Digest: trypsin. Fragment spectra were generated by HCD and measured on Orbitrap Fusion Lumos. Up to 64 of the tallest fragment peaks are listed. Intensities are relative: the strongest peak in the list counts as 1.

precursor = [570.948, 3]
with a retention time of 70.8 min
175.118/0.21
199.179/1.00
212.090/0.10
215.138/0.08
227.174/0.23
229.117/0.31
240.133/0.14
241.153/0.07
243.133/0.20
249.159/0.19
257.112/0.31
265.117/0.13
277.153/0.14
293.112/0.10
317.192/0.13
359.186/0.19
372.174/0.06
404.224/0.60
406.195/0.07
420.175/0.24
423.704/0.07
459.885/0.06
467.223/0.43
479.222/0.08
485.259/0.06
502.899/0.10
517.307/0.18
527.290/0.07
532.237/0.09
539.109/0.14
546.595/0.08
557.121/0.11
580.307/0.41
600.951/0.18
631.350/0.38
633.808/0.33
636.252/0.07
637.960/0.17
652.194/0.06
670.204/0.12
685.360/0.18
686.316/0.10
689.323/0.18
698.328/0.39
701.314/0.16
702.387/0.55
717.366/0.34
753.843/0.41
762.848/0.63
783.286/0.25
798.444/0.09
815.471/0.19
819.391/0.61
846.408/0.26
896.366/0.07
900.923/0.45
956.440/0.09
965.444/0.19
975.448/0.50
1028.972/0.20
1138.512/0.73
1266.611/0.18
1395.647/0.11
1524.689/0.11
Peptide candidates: {"LIEEC[Trioxidation]M[Oxidation]ILANISAAR": "90%"}
PTMs: trioxidation on C5 and oxidation on M6
Elemental formula: C70H123N19O26S2
Intensity explained: 30%
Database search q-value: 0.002
Measured neutral mass: 1709.822 Da
Peak assignments: 175.118: y1, 317.192: y3, 404.224: y4, 517.307: y5, 631.350: y6, 702.387: y7, 815.471: y8, 227.174: b2, 485.259: b4, 636.252: b5, 783.286: b6, 896.366: b7, 685.360: y7-NH3, 798.444: y8-NH3, 199.179: a2, 372.174: int. IEE, 557.121: int. EEC[Trioxidation]M[Oxidation]